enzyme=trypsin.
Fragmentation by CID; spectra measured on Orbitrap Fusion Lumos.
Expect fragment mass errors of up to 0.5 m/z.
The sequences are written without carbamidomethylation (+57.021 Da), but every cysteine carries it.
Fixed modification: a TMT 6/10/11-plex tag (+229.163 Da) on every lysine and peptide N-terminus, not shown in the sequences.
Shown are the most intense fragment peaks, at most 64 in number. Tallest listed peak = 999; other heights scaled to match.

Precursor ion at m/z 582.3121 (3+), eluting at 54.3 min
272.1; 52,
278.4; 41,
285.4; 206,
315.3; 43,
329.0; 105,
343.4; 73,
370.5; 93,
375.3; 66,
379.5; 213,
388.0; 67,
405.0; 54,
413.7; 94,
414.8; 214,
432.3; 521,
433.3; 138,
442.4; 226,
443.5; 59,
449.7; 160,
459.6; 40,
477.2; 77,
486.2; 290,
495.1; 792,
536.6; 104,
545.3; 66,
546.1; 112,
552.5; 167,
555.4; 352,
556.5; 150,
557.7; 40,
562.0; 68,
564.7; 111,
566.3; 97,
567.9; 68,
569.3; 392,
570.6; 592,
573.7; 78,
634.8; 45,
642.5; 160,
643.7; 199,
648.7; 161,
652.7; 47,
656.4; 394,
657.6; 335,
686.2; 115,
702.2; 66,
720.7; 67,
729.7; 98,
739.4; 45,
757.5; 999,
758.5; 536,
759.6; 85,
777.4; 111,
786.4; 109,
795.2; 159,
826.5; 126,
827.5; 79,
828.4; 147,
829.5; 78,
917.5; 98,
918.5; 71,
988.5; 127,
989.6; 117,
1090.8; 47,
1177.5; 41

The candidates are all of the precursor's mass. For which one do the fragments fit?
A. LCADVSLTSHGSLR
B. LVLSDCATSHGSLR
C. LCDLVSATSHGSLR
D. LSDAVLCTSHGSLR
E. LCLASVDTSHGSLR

It's B: LVLSDCATSHGSLR.

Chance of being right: 0.99
Annotated peaks: y5++ 285.4, a1 315.3, y6++ 329.0, b1 343.4, y3 375.3, y7++ or b5++ 379.5, y8++ 414.8, y4 432.3, y4 M+1 433.3, b2 442.4, b2 M+1 443.5, y9++ or b7++ 495.1, b8++ 545.3, y10++ 552.5, b3 555.4, b3 M+1 556.5, y5 569.3, b4 642.5, y6 656.4, b11++ 686.2, b12++ 729.7, y7 or b5 757.5, b13++ 786.4, y8 828.4, y8 M+1 829.5, b6 917.5, b6 M+1 918.5, y9 988.5